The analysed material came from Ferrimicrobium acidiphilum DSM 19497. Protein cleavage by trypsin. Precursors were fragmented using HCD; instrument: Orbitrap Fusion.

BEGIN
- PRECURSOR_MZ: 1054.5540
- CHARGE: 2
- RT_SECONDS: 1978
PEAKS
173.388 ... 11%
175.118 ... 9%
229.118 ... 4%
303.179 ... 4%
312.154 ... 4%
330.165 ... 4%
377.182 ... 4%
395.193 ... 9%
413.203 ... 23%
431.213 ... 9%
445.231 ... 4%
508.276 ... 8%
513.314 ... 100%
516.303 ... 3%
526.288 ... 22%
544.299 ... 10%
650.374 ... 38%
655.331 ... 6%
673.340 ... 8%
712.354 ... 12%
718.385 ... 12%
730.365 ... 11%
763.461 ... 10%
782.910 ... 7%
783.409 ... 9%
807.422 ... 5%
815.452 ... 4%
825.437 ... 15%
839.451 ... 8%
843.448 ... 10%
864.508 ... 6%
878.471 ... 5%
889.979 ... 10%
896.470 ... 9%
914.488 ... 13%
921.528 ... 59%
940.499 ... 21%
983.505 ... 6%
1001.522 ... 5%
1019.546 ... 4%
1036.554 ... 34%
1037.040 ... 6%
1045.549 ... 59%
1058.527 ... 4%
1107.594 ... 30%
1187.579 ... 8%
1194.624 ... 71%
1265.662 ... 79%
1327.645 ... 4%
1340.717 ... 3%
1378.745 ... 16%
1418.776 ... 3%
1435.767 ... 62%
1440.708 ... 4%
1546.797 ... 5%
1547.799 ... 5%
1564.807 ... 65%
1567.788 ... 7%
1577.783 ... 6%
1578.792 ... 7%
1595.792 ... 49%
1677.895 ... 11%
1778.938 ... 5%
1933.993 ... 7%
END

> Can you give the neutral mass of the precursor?
2107.093 Da, which is the difference m/z − 1.00728 multiplied by 2.

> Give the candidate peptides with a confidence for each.
EVTTIEGLASADGTLHPLQR, 99%

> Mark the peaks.
175.118: y1; 229.118: b2; 303.179: y2; 312.154: b3-H2O; 330.165: b3; 413.203: b4-H2O; 431.213: b4; 445.231: internal TTIE; 513.314: y4; 516.303: a5; 526.288: b5-H2O; 544.299: b5; 650.374: y5; 655.331: b6-H2O; 673.340: b6; 712.354: b7-H2O; 718.385: y14++; 730.365: b7; 763.461: y6; 782.910: y15++; 783.409: y15++ iso1; 815.452: a8; 825.437: b8-H2O; 839.451: y16++; 843.448: b8; 864.508: y7; 889.979: y17++; 896.470: b9-H2O; 914.488: b9; 921.528: y8; 940.499: y18++; 983.505: b10-H2O; 1001.522: b10; 1036.554: y9; 1045.549: p-H2O++; 1107.594: y10; 1187.579: b12; 1194.624: y11; 1265.662: y12; 1327.645: b14-H2O; 1378.745: y13; 1435.767: y14; 1440.708: b15-H2O; 1546.797: y15-H2O; 1547.799: y15-NH3; 1564.807: y15; 1577.783: b16-H2O; 1578.792: b16-H2O iso1; 1595.792: b16; 1677.895: y16; 1778.938: y17; 1933.993: b19

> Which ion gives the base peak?
The ion y4 accounts for m/z 513.314: the last 4 residues (PLQR), charge 1+.

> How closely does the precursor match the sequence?
The calculated value is m/z 1054.5527, and the resulting error is +1.2 ppm.

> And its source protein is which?
Carbon monoxide dehydrogenase small chain (coxS, A0A0D8FWN7), residues 70 to 89.

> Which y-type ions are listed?
y1, y2, y4, y5, y6, y7, y8, y9, y10, y11, y12, y13, y14, y15, y16, y17 and y18.